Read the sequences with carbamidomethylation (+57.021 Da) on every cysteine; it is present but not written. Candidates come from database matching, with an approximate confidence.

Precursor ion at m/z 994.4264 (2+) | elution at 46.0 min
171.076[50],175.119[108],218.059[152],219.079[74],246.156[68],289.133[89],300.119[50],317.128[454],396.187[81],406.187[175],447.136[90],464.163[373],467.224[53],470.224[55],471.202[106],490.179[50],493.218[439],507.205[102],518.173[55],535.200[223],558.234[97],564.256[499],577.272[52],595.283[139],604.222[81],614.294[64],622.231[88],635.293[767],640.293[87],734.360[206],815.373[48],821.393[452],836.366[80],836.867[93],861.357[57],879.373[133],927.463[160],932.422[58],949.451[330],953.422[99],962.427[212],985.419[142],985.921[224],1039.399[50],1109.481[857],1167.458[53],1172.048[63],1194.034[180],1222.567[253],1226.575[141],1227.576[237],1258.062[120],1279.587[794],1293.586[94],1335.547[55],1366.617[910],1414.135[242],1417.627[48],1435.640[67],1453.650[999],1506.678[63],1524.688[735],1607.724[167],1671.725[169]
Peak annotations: y1 +R = 175.119, y2 +A = 246.156, y3 +C = 406.187, y4 +S = 493.218, y5 +A = 564.256, y6 +A = 635.293, y7 +V = 734.360, y8 +S = 821.393, y9 +Q = 949.451, y10 +C = 1109.481, y11 +L = 1222.567, y12 +G = 1279.587, y12^2 = 640.293, y13 +S = 1366.617, y14 +S = 1453.650, y15 +A = 1524.688, y16 +M(ox) = 1671.725, y16^2 = 836.366, b2 +CG = 218.059, b3 +V = 317.128, b4 +M(ox) = 464.163, b5 +A = 535.200, b6 +S = 622.231, b9 +SGL = 879.373, b10 +C = 1039.399, b11 +Q = 1167.458, y9-NH3 = 932.422, y14-H2O = 1435.640, y15-H2O = 1506.678, y16-CH4SO = 1607.724, b5-CH4SO = 471.202, b6-CH4SO = 558.234, b6-H2O = 604.222, b9-CH4SO = 815.373, b9-H2O = 861.357, b13-H2O = 1335.547, a3 = 289.133, a5 = 507.205, prec-CH4SO^2 = 962.427, prec-H2O^2 = 985.419, prec-NH3^2 = 985.921, internal M(ox)A = 219.079, y16^2 isotope = 836.867
Rank 1: CGVM(ox)ASSGLCQSVAASCAR
Conf.: 0.99
Runners-up: none
PTMs: oxidation on M4
Molecular formula: C75H130N26O29S4
Monoisotopic mass: 1986.8380 Da
Intensity explained: 84%
Backbone bonds with an ion: 17 of 18
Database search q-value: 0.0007
Precursor neutral mass: 1986.838 Da

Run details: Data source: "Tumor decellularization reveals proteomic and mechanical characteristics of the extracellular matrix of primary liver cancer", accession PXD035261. The material is from Homo sapiens. Digestion was done with trypsin. Spectra from Orbitrap Fusion Lumos, fragmentation method HCD.